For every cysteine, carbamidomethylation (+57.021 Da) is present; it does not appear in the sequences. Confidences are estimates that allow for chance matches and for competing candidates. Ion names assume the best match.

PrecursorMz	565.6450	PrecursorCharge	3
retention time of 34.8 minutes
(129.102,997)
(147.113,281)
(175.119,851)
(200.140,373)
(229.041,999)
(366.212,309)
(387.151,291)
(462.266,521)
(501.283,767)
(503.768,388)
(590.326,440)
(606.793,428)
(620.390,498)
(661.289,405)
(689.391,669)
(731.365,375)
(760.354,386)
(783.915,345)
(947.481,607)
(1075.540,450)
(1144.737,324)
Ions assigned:
m/z 175.119: y1 +R
m/z 462.266: y4 +SSL
m/z 590.326: y5 +Q
m/z 689.391: y6 +V
m/z 947.481: y8 +EE
m/z 1075.540: y9 +Q
m/z 606.793: y10(2+) +H
m/z 783.915: y13(2+) +IQI
m/z 620.390: b5
m/z 503.768: b8(2+) +QEE
m/z 366.212: b6-NH3(2+)
m/z 387.151: QEE internal
What it could be:
- KIQIHQEEVQSSLR	0.99
Modifications: none
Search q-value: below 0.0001
Protein match: Nesprin-1 (SYNE1, Q8NF91)
Measured neutral mass: 1693.913 Da

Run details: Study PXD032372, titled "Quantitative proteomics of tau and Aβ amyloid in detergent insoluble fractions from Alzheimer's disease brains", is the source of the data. The specimen is from Homo sapiens. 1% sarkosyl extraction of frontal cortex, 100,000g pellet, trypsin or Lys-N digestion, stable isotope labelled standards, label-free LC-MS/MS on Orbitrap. The sample: material: frontal cortex; clinical group: Alzheimer's disease. Cleaved with trypsin. Peptides were fragmented with HCD and the spectra were recorded on Orbitrap Eclipse.